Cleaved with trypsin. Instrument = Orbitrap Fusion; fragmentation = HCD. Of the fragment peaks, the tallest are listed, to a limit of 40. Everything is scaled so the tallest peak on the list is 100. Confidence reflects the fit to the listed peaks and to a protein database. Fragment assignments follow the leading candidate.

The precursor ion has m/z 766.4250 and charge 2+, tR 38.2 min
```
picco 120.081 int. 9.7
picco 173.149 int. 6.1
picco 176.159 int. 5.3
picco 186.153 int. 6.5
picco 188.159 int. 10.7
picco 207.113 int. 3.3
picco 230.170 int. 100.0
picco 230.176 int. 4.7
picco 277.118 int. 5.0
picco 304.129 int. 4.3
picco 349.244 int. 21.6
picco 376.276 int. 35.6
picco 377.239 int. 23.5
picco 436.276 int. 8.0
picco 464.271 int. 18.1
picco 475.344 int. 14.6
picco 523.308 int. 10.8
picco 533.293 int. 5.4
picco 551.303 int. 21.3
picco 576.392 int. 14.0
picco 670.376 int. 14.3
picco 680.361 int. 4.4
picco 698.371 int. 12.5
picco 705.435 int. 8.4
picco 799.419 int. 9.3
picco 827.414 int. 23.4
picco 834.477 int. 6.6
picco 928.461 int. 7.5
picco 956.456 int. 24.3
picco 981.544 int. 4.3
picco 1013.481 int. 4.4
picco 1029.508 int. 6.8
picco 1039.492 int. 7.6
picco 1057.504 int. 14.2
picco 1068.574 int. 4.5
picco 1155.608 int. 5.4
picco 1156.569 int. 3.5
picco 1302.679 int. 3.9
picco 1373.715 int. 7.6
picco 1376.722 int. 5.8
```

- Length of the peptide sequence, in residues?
  Residue count: 9.

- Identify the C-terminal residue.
  Lysine (K)

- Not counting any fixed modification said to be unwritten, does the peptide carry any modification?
  Yes, it bears a TMT 6/10/11-plex tag on the N-terminus and a TMT 6/10/11-plex tag on K9.

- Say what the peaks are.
  120.081 is imm F | 230.170 is cleaved tag | 277.118 is internal-FE | 349.244 is a1 | 376.276 is y1 | 377.239 is b1 | 436.276 is a2 | 464.271 is b2 | 475.344 is y2 | 523.308 is a3 | 533.293 is b3-18 | 551.303 is b3 | 576.392 is y3 | 670.376 is a4 | 680.361 is b4-18 | 698.371 is b4 | 705.435 is y4 | 799.419 is a5 | 827.414 is b5 | 834.477 is y5 | 928.461 is a6 | 956.456 is b6 | 981.544 is y6 | 1029.508 is a7 | 1039.492 is b7-18 | 1057.504 is b7 | 1068.574 is y7 | 1155.608 is y8 | 1156.569 is b8

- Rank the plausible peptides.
  [TMT6plex]-FSSFEETVK[TMT6plex]
Estimated confidence: firm

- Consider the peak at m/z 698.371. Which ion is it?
  The ion observed at m/z 698.371 is b4. It represents the first 4 residues (FSSF), charge 1+.